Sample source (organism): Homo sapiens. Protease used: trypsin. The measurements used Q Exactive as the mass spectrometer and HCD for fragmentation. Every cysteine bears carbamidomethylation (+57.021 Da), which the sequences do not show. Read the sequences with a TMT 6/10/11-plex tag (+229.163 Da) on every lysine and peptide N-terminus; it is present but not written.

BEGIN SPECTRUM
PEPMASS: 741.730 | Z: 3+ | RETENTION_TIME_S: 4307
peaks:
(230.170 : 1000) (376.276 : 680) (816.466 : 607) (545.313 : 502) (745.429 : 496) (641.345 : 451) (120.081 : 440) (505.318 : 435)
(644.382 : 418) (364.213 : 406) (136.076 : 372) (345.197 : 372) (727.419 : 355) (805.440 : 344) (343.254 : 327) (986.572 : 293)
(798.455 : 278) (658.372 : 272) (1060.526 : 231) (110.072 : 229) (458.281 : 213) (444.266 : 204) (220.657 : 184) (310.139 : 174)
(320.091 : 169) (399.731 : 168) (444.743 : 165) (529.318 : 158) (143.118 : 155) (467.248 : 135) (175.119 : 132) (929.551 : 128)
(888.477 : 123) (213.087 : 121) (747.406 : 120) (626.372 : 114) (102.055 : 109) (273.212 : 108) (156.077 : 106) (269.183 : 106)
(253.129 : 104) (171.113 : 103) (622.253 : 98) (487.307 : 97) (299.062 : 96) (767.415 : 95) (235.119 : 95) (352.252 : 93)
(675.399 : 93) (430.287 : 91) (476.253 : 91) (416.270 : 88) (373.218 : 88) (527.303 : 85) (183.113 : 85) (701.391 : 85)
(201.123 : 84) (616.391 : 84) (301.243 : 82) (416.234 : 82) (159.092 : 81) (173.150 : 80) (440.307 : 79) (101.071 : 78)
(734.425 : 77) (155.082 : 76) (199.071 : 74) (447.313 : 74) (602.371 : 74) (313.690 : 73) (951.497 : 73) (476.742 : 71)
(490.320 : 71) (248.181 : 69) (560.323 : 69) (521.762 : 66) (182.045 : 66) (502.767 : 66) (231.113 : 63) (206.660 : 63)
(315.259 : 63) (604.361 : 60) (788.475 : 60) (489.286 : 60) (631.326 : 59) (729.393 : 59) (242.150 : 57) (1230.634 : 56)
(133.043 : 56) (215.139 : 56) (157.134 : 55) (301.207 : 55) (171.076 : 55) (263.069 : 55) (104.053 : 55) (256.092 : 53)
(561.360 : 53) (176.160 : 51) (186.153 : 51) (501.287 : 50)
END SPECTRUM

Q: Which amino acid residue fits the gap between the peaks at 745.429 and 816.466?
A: They sit 71.037 apart, and that matches alanine (A) (residue mass 71.037).

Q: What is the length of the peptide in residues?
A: 16 amino acid residues.

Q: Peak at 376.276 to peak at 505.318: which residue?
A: Taking the difference yields 129.042, in agreement with glutamate (E), residue mass 129.043.

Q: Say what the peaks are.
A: 376.28 [y1+], 505.32 [y2+], 658.37 [y3+], 805.44 [y4+], 476.74 [y5++], 345.20 [b1+], 444.27 [b2+], 545.31 [b3+], 644.38 [b4+], 745.43 [b5+], 816.47 [b6+], 929.55 [b7+], 986.57 [b8+], 487.31 [y2-H2O+], 641.35 [y3-NH3+], 888.48 [y5-CH4SO+], 444.74 [y5-CH4SO++], 1060.53 [y7-CH4SO+], 1230.63 [y9-CH4SO+], 527.30 [b3-H2O+], 626.37 [b4-H2O+], 727.42 [b5-H2O+], 798.46 [b6-H2O+], 416.27 [a2+], 616.39 [a4+], 788.48 [a6+], 143.12 [internal IG-CO], 171.11 [internal IG], 183.11 [internal VT-H2O], 201.12 [internal VT], 242.15 [internal AIG], 263.07 [internal DM[Oxidation]], 320.09 [internal GDM[Oxidation]], 102.06 [immonium E], 104.05 [immonium M], 110.07 [immonium H], 120.08 [immonium F], 230.17 [whole tag]

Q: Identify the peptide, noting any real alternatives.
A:
1. DVTVTAIGIGDM[Oxidation]FH[Oxidation]EK: fairly high, 90%

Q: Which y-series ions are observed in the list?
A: y1, y2, y3, y4 and y5.